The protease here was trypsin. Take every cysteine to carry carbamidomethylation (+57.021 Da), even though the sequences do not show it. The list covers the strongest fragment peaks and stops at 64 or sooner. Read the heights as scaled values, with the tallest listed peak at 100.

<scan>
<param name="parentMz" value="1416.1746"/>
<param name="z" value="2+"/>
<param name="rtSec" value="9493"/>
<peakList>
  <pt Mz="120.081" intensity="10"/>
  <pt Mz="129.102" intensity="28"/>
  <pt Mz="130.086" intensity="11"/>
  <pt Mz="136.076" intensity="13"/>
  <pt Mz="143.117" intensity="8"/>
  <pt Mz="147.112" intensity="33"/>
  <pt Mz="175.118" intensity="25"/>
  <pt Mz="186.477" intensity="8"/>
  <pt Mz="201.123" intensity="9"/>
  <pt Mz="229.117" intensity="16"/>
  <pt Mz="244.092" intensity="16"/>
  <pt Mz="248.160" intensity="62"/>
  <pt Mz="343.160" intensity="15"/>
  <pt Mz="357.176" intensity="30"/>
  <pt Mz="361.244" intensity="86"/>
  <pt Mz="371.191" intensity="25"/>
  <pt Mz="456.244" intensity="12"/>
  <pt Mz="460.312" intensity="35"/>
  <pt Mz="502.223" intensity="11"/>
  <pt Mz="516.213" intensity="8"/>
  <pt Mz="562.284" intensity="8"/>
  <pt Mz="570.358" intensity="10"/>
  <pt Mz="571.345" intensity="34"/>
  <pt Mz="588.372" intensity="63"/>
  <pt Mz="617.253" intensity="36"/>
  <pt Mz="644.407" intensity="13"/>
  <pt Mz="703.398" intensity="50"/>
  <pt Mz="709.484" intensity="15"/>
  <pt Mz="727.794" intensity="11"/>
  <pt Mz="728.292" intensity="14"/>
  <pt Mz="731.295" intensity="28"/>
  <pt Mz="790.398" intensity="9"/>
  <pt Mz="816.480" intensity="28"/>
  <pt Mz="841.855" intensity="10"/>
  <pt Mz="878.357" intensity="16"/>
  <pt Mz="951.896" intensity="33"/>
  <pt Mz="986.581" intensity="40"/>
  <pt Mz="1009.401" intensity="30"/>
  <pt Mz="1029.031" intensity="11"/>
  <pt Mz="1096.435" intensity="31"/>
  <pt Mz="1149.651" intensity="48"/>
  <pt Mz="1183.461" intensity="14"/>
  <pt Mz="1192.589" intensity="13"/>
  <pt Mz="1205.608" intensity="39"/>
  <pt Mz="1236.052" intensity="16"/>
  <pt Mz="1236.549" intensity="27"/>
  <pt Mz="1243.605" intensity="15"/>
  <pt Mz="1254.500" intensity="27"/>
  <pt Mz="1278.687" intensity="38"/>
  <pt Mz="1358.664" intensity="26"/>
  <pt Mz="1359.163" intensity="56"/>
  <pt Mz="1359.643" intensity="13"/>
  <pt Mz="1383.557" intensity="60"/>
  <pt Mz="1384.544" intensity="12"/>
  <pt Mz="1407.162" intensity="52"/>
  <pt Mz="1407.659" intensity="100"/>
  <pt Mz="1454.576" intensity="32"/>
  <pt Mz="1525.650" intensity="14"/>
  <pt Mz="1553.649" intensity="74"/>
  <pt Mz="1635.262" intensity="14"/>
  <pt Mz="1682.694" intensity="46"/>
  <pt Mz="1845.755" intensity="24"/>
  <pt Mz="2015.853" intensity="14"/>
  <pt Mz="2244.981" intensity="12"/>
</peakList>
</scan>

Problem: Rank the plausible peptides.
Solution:
1) DTERDNFMSSAEAVEYGLIDQVLTK (99%)

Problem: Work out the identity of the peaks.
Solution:
mz,ion
120.081,imm. F
129.102,y1-H2O
130.086,y1-NH3
136.076,imm. Y
147.112,y1
201.123,internal-VE-CO
229.117,internal-VE
244.092,internal-DQ
248.160,y2
343.160,internal-DQV
357.176,internal-IDQ
361.244,y3
371.191,internal-AEAV
456.244,internal-IDQV
460.312,y4
502.223,b4
570.358,y5-H2O
571.345,y5-NH3
588.372,y5
617.253,b5
703.398,y6
727.794,b13++
728.292,b13++ 13C
731.295,b6
816.480,y7
841.855,b15++
878.357,b7
951.896,b17++
986.581,y9
1009.401,b8
1096.435,b9
1149.651,y10
1183.461,b10
1236.052,b22++
1236.549,b22++ 13C
1243.605,y22++
1254.500,b11
1278.687,y11
1358.664,y24++
1359.163,y24++ 13C
1383.557,b12
1407.162,parent-H2O++
1407.659,parent-NH3++
1454.576,b13
1525.650,a14
1553.649,b14
1682.694,b15
1845.755,b16
2015.853,b18

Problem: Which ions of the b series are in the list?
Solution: b4, b5, b6, b7, b8, b9, b10, b11, b12, b13, b14, b15, b16, b17, b18 and b22.